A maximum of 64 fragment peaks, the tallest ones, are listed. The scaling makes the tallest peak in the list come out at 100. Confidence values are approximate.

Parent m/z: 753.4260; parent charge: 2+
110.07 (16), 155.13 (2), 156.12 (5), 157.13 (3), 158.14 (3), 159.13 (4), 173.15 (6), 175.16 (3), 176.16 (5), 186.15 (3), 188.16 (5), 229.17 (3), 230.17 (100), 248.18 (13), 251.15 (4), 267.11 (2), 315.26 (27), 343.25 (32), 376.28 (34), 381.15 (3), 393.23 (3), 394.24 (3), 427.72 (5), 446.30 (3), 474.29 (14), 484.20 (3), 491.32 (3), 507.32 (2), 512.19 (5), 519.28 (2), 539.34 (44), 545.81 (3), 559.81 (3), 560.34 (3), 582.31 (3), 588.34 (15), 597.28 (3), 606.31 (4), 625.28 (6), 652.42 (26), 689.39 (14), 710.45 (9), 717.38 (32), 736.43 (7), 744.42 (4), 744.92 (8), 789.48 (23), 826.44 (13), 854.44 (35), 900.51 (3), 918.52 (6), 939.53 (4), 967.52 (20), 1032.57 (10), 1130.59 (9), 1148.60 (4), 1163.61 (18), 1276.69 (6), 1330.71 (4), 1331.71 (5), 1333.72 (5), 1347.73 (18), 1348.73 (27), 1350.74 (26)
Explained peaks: 376.28 y1 +K(tmt) | 539.34 y2 +Y | 652.42 y3 +L | 789.48 y4 +H | 918.52 y5 +E | 1032.57 y6 +N | 1163.61 y7 +M | 582.31 y7++ | 343.25 b1 +(tmt)-I | 474.29 b2 +M | 588.34 b3 +N | 717.38 b4 +E | 854.44 b5 +H | 427.72 b5++ | 967.52 b6 +L | 1130.59 b7 +Y | 900.51 y5-H2O | 315.26 a1 | 446.30 a2 | 560.34 a3 | 689.39 a4 | 826.44 a5 | 939.53 a6 | 744.42 precursor-H2O++ | 744.92 precursor-NH3++ | 251.15 int HL | 267.11 int EH | 381.15 int NEH | 512.19 int MNEH | 110.07 Imm-H | 230.17 intact tag
Interpretation: (tmt)-IMNEHLYK(tmt) (0.99)
Modified residues: a TMT 6/10/11-plex tag on the N-terminus and a TMT 6/10/11-plex tag on K8; Molecular formula: C63[13C]8H114N14[15N]2O17S; Calculated monoisotopic mass: 1504.8478 Da; Precursor error: -6.8 ppm; Share of listed intensity explained: 72%; Bond coverage: 7 of 7; Species: Equus caballus; Measured neutral mass: 1504.837 Da

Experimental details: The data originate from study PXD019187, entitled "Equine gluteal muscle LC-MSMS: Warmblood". Sampled organism(s): Equus caballus. The sample: strain: Warmblood; material: gluteus medius muscle; mixed groups: myofibrillar myopathy and control horses in one TMT10 set; extract: RIPA buffer protein extract, tryptic peptides. The peptides result from digestion with trypsin. Spectra from Q Exactive HF.